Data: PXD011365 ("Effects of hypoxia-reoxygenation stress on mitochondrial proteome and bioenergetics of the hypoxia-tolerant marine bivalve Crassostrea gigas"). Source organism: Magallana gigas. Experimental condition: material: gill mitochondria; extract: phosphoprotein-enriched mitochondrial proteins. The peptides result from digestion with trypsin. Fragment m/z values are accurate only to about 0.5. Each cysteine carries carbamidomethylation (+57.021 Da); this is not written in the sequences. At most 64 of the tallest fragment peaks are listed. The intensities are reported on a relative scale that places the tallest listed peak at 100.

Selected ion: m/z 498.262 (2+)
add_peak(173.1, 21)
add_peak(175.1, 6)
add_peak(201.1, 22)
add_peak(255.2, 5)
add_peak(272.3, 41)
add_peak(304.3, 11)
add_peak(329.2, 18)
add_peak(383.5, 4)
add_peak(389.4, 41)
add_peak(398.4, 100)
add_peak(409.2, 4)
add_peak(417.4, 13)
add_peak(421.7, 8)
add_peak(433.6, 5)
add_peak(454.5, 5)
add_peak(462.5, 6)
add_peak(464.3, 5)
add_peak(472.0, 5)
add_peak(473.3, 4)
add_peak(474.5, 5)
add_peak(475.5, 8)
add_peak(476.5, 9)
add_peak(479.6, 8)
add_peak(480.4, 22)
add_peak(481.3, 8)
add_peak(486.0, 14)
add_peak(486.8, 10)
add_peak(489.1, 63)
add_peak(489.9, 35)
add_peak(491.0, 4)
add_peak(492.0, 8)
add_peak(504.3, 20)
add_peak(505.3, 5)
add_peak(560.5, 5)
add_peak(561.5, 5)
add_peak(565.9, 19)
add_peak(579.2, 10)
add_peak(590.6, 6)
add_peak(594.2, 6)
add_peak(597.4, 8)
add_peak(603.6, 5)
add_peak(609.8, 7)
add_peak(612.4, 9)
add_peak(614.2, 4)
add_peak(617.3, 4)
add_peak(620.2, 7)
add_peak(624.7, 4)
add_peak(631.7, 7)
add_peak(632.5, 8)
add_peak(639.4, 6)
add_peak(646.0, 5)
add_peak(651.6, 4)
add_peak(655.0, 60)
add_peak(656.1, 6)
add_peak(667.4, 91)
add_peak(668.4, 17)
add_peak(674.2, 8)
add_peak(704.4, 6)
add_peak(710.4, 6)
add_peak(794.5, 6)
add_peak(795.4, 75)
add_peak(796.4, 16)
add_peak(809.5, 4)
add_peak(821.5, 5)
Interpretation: SLQYSIER
Conf.: confident, 99%
Close rivals: nothing close
Modifications: none | Backbone bonds with an ion: 6 of 7 | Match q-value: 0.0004 | Neutral mass: 994.509 Da
Fragment annotation: 175.1 y1, 304.3 y2, 417.4 y3, 504.3 y4, 667.4 y5, 795.4 y6, 398.4 y6²⁺, 201.1 b2, 329.2 b3, 579.2 b5, 821.5 b7, 389.4 y6-H2O²⁺, 173.1 a2, 464.3 a4, 489.1 p-H2O²⁺, 505.3 y4 isotope, 668.4 y5 isotope, 796.4 y6 isotope